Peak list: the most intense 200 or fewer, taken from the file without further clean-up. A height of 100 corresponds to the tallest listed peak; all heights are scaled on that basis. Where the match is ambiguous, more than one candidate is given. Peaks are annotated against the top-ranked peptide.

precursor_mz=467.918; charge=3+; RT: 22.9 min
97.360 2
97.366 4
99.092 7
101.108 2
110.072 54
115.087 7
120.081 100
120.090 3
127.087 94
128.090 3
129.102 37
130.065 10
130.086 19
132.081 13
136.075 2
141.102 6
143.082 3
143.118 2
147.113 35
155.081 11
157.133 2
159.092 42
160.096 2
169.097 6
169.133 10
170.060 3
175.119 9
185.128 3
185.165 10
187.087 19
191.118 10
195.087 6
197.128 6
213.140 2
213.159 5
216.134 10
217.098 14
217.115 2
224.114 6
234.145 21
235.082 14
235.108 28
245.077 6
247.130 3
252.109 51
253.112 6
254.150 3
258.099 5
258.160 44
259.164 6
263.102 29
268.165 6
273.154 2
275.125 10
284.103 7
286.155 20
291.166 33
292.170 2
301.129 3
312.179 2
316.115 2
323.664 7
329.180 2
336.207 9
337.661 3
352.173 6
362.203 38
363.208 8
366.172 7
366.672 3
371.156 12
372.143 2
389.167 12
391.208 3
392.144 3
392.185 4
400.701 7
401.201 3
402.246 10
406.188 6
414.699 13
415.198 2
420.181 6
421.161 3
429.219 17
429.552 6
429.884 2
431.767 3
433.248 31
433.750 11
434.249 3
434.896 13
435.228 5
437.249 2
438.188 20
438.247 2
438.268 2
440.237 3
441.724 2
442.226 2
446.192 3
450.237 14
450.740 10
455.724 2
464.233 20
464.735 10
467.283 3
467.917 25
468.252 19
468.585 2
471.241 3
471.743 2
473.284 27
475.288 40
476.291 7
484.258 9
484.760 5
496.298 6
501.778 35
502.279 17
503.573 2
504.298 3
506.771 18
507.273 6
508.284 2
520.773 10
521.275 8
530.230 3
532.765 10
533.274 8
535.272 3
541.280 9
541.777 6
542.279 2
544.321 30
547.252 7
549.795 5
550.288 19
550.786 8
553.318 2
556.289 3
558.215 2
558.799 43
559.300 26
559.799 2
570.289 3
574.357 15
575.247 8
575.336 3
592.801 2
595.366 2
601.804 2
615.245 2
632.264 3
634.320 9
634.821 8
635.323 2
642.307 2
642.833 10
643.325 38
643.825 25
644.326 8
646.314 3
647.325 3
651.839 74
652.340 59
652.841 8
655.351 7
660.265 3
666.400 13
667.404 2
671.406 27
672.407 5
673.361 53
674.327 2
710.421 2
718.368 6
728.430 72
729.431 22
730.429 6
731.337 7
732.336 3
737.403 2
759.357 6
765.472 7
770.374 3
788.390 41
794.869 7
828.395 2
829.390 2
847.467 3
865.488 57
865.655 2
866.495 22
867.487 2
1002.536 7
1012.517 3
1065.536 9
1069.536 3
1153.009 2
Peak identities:
147.11 → y1
234.15 → y2
291.17 → y3
362.20 → y4
475.29 → y5
574.36 → y6
671.41 → y7
336.21 → y7 2+
728.43 → y8
865.49 → y9
433.25 → y9 2+
501.78 → y10 2+
558.80 → y11 2+
651.84 → y12 2+
434.90 → y12 3+
286.16 → b2
337.66 → b5 2+
731.34 → b6
366.17 → b6 2+
828.40 → b7
414.70 → b7 2+
464.23 → b8 2+
520.77 → b9 2+
556.29 → b10 2+
129.10 → y1-H2O
130.09 → y1-NH3
216.13 → y2-H2O
273.15 → y3-H2O
710.42 → y8-H2O
549.80 → y11-H2O 2+
550.29 → y11-NH3 2+
642.83 → y12-H2O 2+
643.33 → y12-NH3 2+
406.19 → b7-NH3 2+
455.72 → b8-NH3 2+
258.16 → a2
467.92 → parent 3+
127.09 → int GP-CO
155.08 → int GP
157.13 → int LA-CO
169.13 → int PV-CO
185.13 → int LA
185.17 → int VL-CO
195.09 → int HG
197.13 → int PV
213.16 → int VL
224.11 → int NH-CO
247.13 → int HH-CO
252.11 → int NH
254.15 → int GPV
275.13 → int HH
301.13 → int WN
329.18 → int LAGS
389.17 → int NHH
391.21 → int HGPV
438.19 → int WNH
438.27 → int PVLAG
446.19 → int NHHG
575.25 → int WNHH
101.11 → immonium K
110.07 → immonium H
159.09 → immonium W
128.09 → int GP-CO M+1
160.10 → immonium W M+1
253.11 → int NH M+1
259.16 → a2 M+1
292.17 → y3 M+1
363.21 → y4 M+1
366.67 → b6 2+ M+1
415.20 → b7 2+ M+1
433.75 → y9 2+ M+1
434.25 → y9 2+ M+2
435.23 → y12 3+ M+1
464.74 → b8 2+ M+1
468.25 → parent 3+ M+1
468.59 → parent 3+ M+2
476.29 → y5 M+1
502.28 → y10 2+ M+1
521.28 → b9 2+ M+1
550.79 → y11-NH3 2+ M+1
559.30 → y11 2+ M+1
559.80 → y11 2+ M+2
643.83 → y12-NH3 2+ M+1
644.33 → y12-NH3 2+ M+2
652.34 → y12 2+ M+1
652.84 → y12 2+ M+2
672.41 → y7 M+1
729.43 → y8 M+1
730.43 → y8 M+2
732.34 → b6 M+1
866.50 → y9 M+1
First choice: VWNHHGPVLAGSK
Certainty: 99%
Calculated mass: 1400.7313 Da
Share of listed intensity explained: 64%
Bonds covered: 12 of 12
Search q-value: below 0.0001
From protein: Pyrrolo-quinoline quinone (Pden_2426, A1B4R9)
Location: 374-386
Precursor neutral mass: 1400.732 Da
Residues whose order the peaks leave open: none

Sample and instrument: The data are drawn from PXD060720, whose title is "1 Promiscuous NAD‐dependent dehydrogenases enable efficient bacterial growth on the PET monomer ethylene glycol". Organism of origin: Paracoccus denitrificans SD1. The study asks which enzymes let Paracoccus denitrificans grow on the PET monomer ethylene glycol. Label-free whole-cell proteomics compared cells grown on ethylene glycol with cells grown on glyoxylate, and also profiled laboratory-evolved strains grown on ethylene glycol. The sample: material: cells. The sample was digested using trypsin. Fragmentation: HCD; instrument: Orbitrap Exploris 480.